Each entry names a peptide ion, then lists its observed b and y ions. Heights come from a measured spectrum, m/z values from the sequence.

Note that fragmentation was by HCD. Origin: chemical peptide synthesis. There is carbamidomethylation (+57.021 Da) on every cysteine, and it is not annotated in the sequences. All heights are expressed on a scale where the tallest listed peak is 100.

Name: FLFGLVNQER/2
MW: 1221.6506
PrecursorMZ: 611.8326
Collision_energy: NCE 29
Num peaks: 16
175.12 4 y1
261.16 39 b2
304.16 3 y2
379.71 2 y6++
408.23 3 b3
432.22 3 y3
465.25 5 b4
481.76 16 y8++
538.30 2 y9++
546.26 28 y4
578.33 3 b5
645.33 42 y5
758.42 13 y6
815.44 61 y7
962.51 100 y8
1075.59 4 y9

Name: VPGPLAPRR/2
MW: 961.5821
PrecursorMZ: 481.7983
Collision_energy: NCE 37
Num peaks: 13
175.12 29 y1
197.13 5 b2
250.16 2 y4++
254.15 4 b3
355.23 22 y6++
383.74 23 y7++
428.27 12 y3
432.26 100 y8++
499.31 4 y4
612.39 4 y5
709.45 4 y6
766.47 16 y7
863.52 6 y8

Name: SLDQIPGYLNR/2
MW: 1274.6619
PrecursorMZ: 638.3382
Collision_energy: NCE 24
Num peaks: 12
201.12 7 b2
289.16 1 y2
316.15 4 b3
360.20 2 y6++
402.25 2 y3
444.21 20 b4
557.29 16 b5
622.33 2 y5
719.38 100 y6
832.47 6 y7
960.53 2 y8
1075.55 5 y9

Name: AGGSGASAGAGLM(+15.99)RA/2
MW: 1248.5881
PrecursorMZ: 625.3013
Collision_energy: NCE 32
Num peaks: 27
129.07 13 b2
186.09 15 b3
246.16 8 y2
273.12 19 b4
330.14 22 b5
346.18 2 y7++
381.70 2 y8++
393.19 10 y3
401.18 15 b6
488.21 9 b7
489.25 2 y11++
506.28 7 y4
532.76 1 y12++
559.25 6 b8
561.27 2 y13++
563.30 43 y5
580.78 6 b14++
589.78 3 y14++
634.33 24 y6
687.31 1 b10
691.36 100 y7
762.39 63 y8
849.42 94 y9
920.46 25 y10
977.48 33 y11
1064.52 4 y12
1121.54 2 y13

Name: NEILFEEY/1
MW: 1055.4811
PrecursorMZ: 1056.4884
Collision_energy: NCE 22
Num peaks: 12
182.08 2 y1
244.09 20 b2
311.12 8 y2
357.18 88 b3
440.17 6 y3
470.26 100 b4
587.23 33 y4
617.33 68 b5
700.32 45 y5
746.37 75 b6
813.40 20 y6
875.41 77 b7

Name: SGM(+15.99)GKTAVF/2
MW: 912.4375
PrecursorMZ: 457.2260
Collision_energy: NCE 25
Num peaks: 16
145.06 5 b2
166.09 100 y1
265.15 12 y2
292.10 5 b3
325.15 10 b7++
349.12 2 b4
374.69 8 b8++
385.20 8 y7++
413.71 3 y8++
477.21 5 b5
578.26 4 b6
622.36 19 y6
649.30 55 b7
748.37 68 b8
769.39 5 y7
826.41 1 y8

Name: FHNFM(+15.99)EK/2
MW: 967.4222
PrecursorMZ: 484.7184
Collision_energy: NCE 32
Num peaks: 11
147.11 17 y1
276.16 10 y2
285.13 93 b2
399.18 13 b3
411.18 100 y6++
423.19 14 y3
546.25 5 b4
570.26 17 y4
684.30 62 y5
693.28 4 b5
821.36 8 y6

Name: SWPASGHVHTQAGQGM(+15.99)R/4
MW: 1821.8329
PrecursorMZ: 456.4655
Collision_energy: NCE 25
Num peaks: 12
274.12 20 b2
379.18 2 y3
432.70 1 y8++
484.90 2 y14+++
501.23 1 y9++
507.23 1 y4
517.25 100 y15+++
564.26 2 y5
635.29 3 y6
647.81 1 y12++
691.32 14 y13++
726.84 7 y14++